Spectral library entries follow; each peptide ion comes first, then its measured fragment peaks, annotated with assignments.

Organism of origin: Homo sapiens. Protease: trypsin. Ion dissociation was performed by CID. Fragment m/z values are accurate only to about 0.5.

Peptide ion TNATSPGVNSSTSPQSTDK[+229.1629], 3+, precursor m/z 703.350
376.2; 23% y1
452.9; 39% y6 2+
457.1; 20% b5-H2O
458.1; 12%
475.2; 23% b5
476.2; 6% b5 M+1
491.2; 20% y2
492.3; 7% y2 M+1
496.5; 12%
546.6; 6% y8 2+
592.3; 9% y3
633.6; 10% y10 2+
634.5; 8%
638.7; 7%
667.1; 13%
671.5; 11%
677.0; 6%
679.2; 22% y4
680.3; 10% y4 M+1
682.2; 7%
683.2; 13%
684.1; 11%
685.3; 16%
686.1; 21%
687.3; 11%
689.0; 12%
691.5; 95%
694.8; 28%
728.1; 12%
729.2; 9%
799.7; 9%
800.8; 9%
809.0; 18%
817.8; 100% y14 2+
861.4; 20% y15 2+
904.4; 7% y6
905.5; 7%
957.4; 36%
1204.5; 8% b13
1205.5; 8%
Match confidence: 99%

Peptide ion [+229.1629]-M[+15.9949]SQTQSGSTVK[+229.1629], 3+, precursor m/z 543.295
230.2; 4%
342.9; 4%
376.2; 83% y1
377.2; 4%
406.2; 7%
411.1; 5%
424.2; 5%
450.9; 5%
473.2; 16%
474.3; 10%
475.3; 41% y2
476.2; 6% y2 M+1
477.3; 4%
479.2; 4%
481.3; 5%
483.4; 12% b7 2+
490.8; 4%
499.0; 4%
500.1; 4%
504.8; 7%
506.9; 5%
510.1; 6%
511.2; 19%
515.3; 5%
518.1; 7%
521.9; 31%
525.1; 42%
525.9; 7%
526.7; 16% b8 2+
531.3; 100%
532.3; 7%
534.4; 57%
537.3; 18% prec-H2O 3+
559.2; 7%
568.2; 22% b9-H2O 2+
576.3; 8% y3
577.1; 7%
617.8; 55%
626.7; 26% b10 2+ or y10 2+
663.2; 4% y4
Match confidence: 99%

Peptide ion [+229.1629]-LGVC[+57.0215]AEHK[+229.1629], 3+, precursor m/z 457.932
230.1; 32%
248.1; 10%
257.3; 66% y2 2+
312.9; 20%
320.4; 12%
371.0; 16%
376.3; 100% y1
377.3; 18% y1 M+1
400.2; 11% b2
404.1; 14%
415.2; 10%
425.9; 10%
427.5; 16%
428.5; 11%
433.1; 12%
435.9; 10%
437.3; 17% y5 2+
440.1; 20%
442.5; 44%
446.4; 35%
449.2; 44%
452.0; 97% prec-H2O 3+
475.7; 16%
484.9; 20%
489.3; 16%
490.6; 11%
499.0; 69% b7 2+
507.8; 28%
513.2; 62% y2
514.2; 16% y2 M+1
538.2; 10%
563.3; 13%
568.3; 16%
595.1; 10%
607.7; 25%
609.0; 27%
642.2; 10% y3
659.3; 18% b4
730.3; 22% b5
859.3; 40% b6
Match confidence: 99%